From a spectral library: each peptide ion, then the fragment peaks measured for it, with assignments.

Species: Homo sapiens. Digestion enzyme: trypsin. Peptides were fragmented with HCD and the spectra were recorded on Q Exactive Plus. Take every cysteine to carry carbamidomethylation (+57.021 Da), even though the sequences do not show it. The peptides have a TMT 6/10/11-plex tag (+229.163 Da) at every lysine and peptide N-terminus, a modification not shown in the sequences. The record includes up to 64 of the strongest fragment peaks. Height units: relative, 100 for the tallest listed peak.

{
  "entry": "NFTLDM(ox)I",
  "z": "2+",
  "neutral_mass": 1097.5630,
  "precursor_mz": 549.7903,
  "mz": [921.488, 903.478, 820.438, 803.411, 802.428, 759.398, 725.437, 722.439, 717.430, 705.412, 687.401, 677.416, 656.417, 592.328, 585.379, 584.395, 574.317, 564.333, 563.302, 557.386, 508.783, 494.785, 491.280, 485.780, 475.271, 463.307, 463.285, 456.337, 433.296, 410.216, 376.274, 359.213, 344.212, 343.253, 330.165, 318.144, 316.218, 315.259, 312.155, 287.662, 279.137, 273.665, 269.113, 266.149, 263.069, 246.043, 233.131, 230.170, 229.118, 221.128, 215.139, 199.071, 198.076, 182.044, 175.119, 171.076, 169.133, 166.086, 152.056, 141.102, 136.075, 136.062, 132.102, 120.081],
  "RelativeIntensity": [9, 4, 100, 7, 6, 4, 17, 5, 4, 20, 6, 11, 4, 62, 19, 4, 24, 11, 6, 5, 7, 14, 44, 30, 6, 8, 13, 18, 5, 4, 14, 5, 35, 10, 14, 5, 6, 4, 7, 14, 9, 5, 6, 4, 21, 5, 10, 35, 12, 4, 20, 12, 8, 22, 5, 10, 7, 10, 4, 8, 4, 4, 5, 40],
  "ion": ["", "b(6)-CH4SO+", "b(5)+", "b(5)-NH3+", "b(5)-H2O+", "", "", "", "", "b(4)+", "b(4)-H2O+", "a(4)+", "", "b(3)+", "", "", "b(3)-H2O+", "a(3)+", "", "", "", "", "b(2)+", "", "", "", "a(2)+", "", "", "", "", "", "b(1)+", "", "y(3)-CH4SO+", "", "a(1)+", "", "", "", "y(2)+", "", "", "", "int. DM(ox)", "", "", "cleaved tag", "int. LD", "", "y(2)-CH4SO+", "", "", "", "", "", "", "", "", "", "", "", "y(1)+", "Imm-F"]
}
How sure: 0.99

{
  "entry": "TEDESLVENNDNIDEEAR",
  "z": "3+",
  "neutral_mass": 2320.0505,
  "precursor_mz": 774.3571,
  "mz": [1417.614, 1401.591, 1329.516, 1318.545, 1301.521, 1300.533, 1284.505, 1283.509, 1189.503, 1172.476, 1155.451, 1132.552, 1075.460, 1058.434, 1041.407, 1003.510, 975.517, 961.418, 904.442, 886.432, 876.448, 858.436, 846.391, 829.364, 791.359, 763.364, 742.333, 732.349, 725.813, 704.327, 676.333, 629.250, 619.265, 602.238, 601.257, 575.285, 504.239, 486.229, 460.258, 455.279, 438.124, 387.177, 376.273, 375.197, 374.118, 344.118, 331.216, 327.092, 323.097, 274.186, 246.155, 245.076, 230.169, 230.076, 229.129, 229.117, 229.092, 226.081, 212.066, 201.123, 199.071, 184.071, 175.118, 158.092],
  "RelativeIntensity": [3, 2, 2, 12, 12, 5, 4, 3, 14, 9, 2, 9, 12, 5, 2, 19, 3, 16, 70, 18, 25, 4, 30, 6, 100, 15, 3, 13, 8, 35, 5, 3, 30, 3, 2, 29, 31, 9, 7, 7, 2, 6, 6, 12, 2, 3, 5, 2, 3, 2, 29, 4, 13, 5, 4, 6, 2, 6, 3, 4, 3, 2, 20, 5],
  "ion": ["y(12)+", "", "", "y(11)+", "y(11)-NH3+", "y(11)-H2O+", "", "", "y(10)+", "y(10)-NH3+", "", "b(8)+", "y(9)+", "y(9)-NH3+", "", "b(7)+", "a(7)+", "y(8)+", "b(6)+", "b(6)-H2O+", "a(6)+", "", "y(7)+", "y(7)-NH3+", "b(5)+", "a(5)+", "", "y(6)+", "", "b(4)+", "a(4)+", "", "y(5)+", "y(5)-NH3+", "y(5)-H2O+", "b(3)+", "y(4)+", "y(4)-H2O+", "b(2)+", "", "", "", "", "y(3)+", "int. EDE", "int. NND", "b(1)+", "", "", "", "y(2)+", "int. ED", "cleaved tag", "int. ND", "y(2)-NH3+", "int. VE", "int. NN", "", "", "int. SL", "", "", "y(1)+", "y(1)-NH3+"]
}
How sure: 0.99

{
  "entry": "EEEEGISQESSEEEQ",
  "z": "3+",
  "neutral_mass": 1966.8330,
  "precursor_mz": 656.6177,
  "mz": [1260.577, 1131.534, 1003.475, 985.465, 916.444, 888.449, 861.366, 808.383, 803.360, 785.348, 775.365, 746.339, 718.344, 636.323, 617.296, 597.636, 597.302, 591.633, 591.298, 589.302, 558.799, 505.317, 501.249, 488.254, 460.259, 433.155, 431.252, 415.145, 397.134, 387.149, 379.123, 376.274, 370.123, 369.139, 359.211, 352.112, 346.123, 345.139, 330.059, 328.113, 327.129, 310.102, 286.102, 276.118, 268.092, 259.092, 258.108, 241.081, 240.097, 231.097, 230.170, 223.071, 217.081, 216.097, 213.086, 199.071, 195.076, 189.086, 181.060, 175.119, 157.060, 147.076, 143.118, 136.061],
  "RelativeIntensity": [3, 4, 9, 7, 29, 17, 3, 3, 100, 5, 4, 29, 8, 5, 21, 6, 5, 9, 8, 5, 3, 5, 6, 12, 3, 3, 6, 6, 6, 4, 5, 7, 4, 4, 7, 5, 4, 7, 5, 9, 3, 4, 6, 3, 3, 14, 23, 34, 8, 3, 15, 5, 10, 15, 7, 10, 4, 3, 5, 3, 3, 44, 3, 32],
  "ion": ["b(9)+", "b(8)+", "b(7)+", "b(7)-H2O+", "b(6)+", "a(6)+", "", "", "b(5)+", "b(5)-H2O+", "a(5)+", "b(4)+", "a(4)+", "", "b(3)+", "", "", "", "", "a(3)+", "", "", "", "b(2)+", "a(2)+", "int. ESSE", "", "", "", "y(3)-H2O+", "", "", "", "", "b(1)+", "", "int. SEE", "int. SQE", "", "int. SEE-H2O", "int. SQE-H2O", "", "", "y(2)+", "", "y(2)-NH3+", "y(2)-H2O+", "", "", "", "cleaved tag", "", "int. ES", "int. SQ", "", "int. ES-H2O", "", "int. ES-CO", "", "", "", "y(1)+", "", ""]
}
How sure: 0.99

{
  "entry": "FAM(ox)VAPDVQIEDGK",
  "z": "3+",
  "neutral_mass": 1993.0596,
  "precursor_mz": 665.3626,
  "mz": [1172.688, 1171.689, 1076.561, 1001.586, 1000.581, 977.492, 916.528, 913.493, 901.476, 897.529, 888.503, 887.499, 878.442, 858.465, 848.506, 816.489, 790.447, 765.413, 759.396, 749.402, 702.374, 701.415, 694.377, 677.364, 669.421, 661.406, 659.353, 630.379, 614.384, 595.308, 548.322, 532.364, 531.311, 504.332, 499.764, 474.289, 468.275, 448.274, 444.265, 442.321, 440.212, 433.295, 414.326, 383.210, 380.201, 377.237, 376.274, 374.258, 371.196, 335.214, 329.237, 312.154, 301.242, 298.158, 285.133, 284.159, 232.140, 230.169, 213.086, 212.138, 185.091, 176.159, 175.118, 120.081],
  "RelativeIntensity": [10, 9, 5, 10, 5, 15, 6, 9, 5, 5, 28, 24, 9, 7, 7, 5, 20, 46, 21, 5, 5, 17, 29, 31, 13, 6, 7, 12, 8, 24, 29, 18, 6, 7, 4, 6, 4, 10, 5, 23, 8, 100, 5, 4, 8, 4, 29, 13, 4, 7, 39, 10, 13, 8, 4, 7, 10, 55, 31, 4, 4, 6, 9, 11],
  "ion": ["", "", "b(8)+", "", "", "b(7)+", "", "b(7)-CH4SO+", "y(6)-NH3+", "", "", "", "", "", "", "", "y(5)+", "b(5)+", "", "", "", "b(5)-CH4SO+", "b(4)+", "y(4)+", "", "", "precursor-H2O+++", "b(4)-CH4SO+", "", "b(3)+", "y(3)+", "", "b(3)-CH4SO+", "", "", "", "", "b(2)+", "", "", "int. PDVQ", "y(2)+", "", "", "", "b(1)+", "y(1)+", "", "", "", "", "int. PDV", "", "", "", "", "", "cleaved tag", "int. PD", "", "int. PD-CO", "", "", "Imm-F"]
}
How sure: 0.99